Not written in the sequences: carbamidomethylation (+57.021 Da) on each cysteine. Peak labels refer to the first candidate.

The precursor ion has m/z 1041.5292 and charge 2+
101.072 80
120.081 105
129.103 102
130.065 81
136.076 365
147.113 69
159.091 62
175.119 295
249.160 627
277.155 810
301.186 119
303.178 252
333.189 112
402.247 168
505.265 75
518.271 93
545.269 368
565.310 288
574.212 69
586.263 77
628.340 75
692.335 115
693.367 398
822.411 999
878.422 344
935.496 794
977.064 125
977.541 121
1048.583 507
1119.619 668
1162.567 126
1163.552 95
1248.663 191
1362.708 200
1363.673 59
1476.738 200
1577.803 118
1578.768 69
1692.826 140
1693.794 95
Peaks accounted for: 101.072 Imm-Q, 136.076 Imm-Y, 175.119 y1, 249.160 a2, 277.155 b2, 303.178 y2, 402.247 y3, 505.265 b4, 565.310 y4, 693.367 y5, 822.411 y6, 935.496 y7, 1048.583 y8, 1119.619 y9, 1248.663 y10, 1362.708 y11, 1476.738 y12, 1577.803 y13, 1692.826 y14
Best hit: YLIDTNNEALIEQYVQR
Conf.: 99%
Other contenders: nothing close
PTMs: none | Calculated mass: 2081.0429 Da | Error: +0.4 ppm | Bond coverage: 15 of 16 | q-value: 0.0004 | Protein: Clathrin heavy chain (Tb10.70.0830, Q38B01) | Protein's organism: Trypanosoma brucei | Neutral mass: 2081.044 Da

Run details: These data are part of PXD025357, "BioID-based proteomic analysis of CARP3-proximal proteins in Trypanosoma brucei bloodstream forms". This one is from Trypanosoma brucei. Sample details: material: cells; time: bloodstream form. Enzyme used for proteolysis: trypsin. Instrument used: Q Exactive. The peak lists were processed by MaxQuant, which moves fragments of known charge to their 1+ m/z.